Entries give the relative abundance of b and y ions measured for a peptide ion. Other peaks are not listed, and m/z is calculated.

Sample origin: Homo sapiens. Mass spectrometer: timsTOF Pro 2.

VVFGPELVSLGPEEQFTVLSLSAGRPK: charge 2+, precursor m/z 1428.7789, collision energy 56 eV
400.267 48 y3
403.234 96 b4
528.325 85 y5
815.473 37 y8
928.557 100 y9
1041.598 37 b10

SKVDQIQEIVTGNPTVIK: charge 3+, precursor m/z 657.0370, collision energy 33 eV
359.265 100 y3
400.219 54 b7^2
415.243 24 y8^2
430.230 43 b4
464.740 43 b8^2
557.366 63 y5
558.288 51 b5
621.340 67 b11^2
671.372 72 b6
671.409 37 y6
728.430 41 y7
755.399 11 b14^2
770.441 56 y14^2
799.431 28 b7
829.478 50 y8
928.473 77 b8
928.546 37 y9
1041.557 49 b9
1041.630 23 y10
1140.626 29 b10
1170.673 10 y11

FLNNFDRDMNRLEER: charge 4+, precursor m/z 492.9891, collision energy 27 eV
304.162 65 y2
351.698 81 y5^2
433.204 72 y3
474.240 89 y7^2
531.753 100 y8^2
546.288 63 y4
609.804 13 y9^2
751.341 69 b6

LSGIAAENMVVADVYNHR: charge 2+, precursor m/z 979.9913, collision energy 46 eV
312.178 65 y2
371.229 43 b4
426.221 29 y3
442.266 30 b5
589.284 35 y4
642.346 29 b7
688.353 83 y5
756.389 13 b8
803.379 29 y6
874.417 17 y7
887.429 32 b9
973.485 48 y8
986.498 64 b10
1072.553 62 y9
1085.566 13 b11
1203.594 100 y10
1317.637 77 y11
1446.679 34 y12
1517.717 65 y13
1588.754 66 y14